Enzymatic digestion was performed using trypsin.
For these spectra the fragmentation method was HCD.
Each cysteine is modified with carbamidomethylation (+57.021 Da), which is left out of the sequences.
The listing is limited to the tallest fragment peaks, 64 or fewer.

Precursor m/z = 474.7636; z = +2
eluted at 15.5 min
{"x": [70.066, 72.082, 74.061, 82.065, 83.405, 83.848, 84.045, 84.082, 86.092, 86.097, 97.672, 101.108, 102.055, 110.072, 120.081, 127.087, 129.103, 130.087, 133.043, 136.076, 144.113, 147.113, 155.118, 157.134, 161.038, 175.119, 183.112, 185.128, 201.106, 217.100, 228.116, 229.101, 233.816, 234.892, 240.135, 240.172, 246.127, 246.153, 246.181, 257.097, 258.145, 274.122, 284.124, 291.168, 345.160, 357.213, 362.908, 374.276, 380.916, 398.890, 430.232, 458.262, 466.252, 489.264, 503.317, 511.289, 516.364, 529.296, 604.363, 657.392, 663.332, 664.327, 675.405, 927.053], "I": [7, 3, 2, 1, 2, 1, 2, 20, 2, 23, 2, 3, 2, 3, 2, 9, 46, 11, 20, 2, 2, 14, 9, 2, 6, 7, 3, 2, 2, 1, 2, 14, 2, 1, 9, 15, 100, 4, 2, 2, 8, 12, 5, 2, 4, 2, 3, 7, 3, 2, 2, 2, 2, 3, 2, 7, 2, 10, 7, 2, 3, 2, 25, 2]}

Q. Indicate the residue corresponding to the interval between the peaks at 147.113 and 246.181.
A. Here the gap is 99.068, a match for valine (V) with its residue mass of 99.068.

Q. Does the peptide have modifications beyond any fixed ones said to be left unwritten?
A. No.

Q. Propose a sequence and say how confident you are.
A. CLATEKVK
Probability correct: 99%

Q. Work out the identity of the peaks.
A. 147.113 is y(1) | 246.181 is y(2) | 374.276 is y(3) | 503.317 is y(4) | 604.363 is y(5) | 675.405 is y(6) | 274.122 is b(2) | 345.160 is b(3) | 129.103 is y(1)-18 | 130.087 is y(1)-17 | 657.392 is y(6)-18 | 133.043 is a(1) | 246.127 is a(2) | 466.252 is prec-17^2 | 157.134 is int(LA-28) | 185.128 is int(LA) | 240.135 is int(EK-18) | 258.145 is int(EK) | 357.213 is int(EKV) | 430.232 is int(ATEK) | 458.262 is int(TEKV) | 72.082 is immonium V | 74.061 is immonium T | 84.045 is immonium E-18 | 84.082 is immonium K-17 | 86.097 is immonium L/I | 101.108 is immonium K | 102.055 is immonium E

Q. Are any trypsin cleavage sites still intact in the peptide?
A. 1 in total, after K6.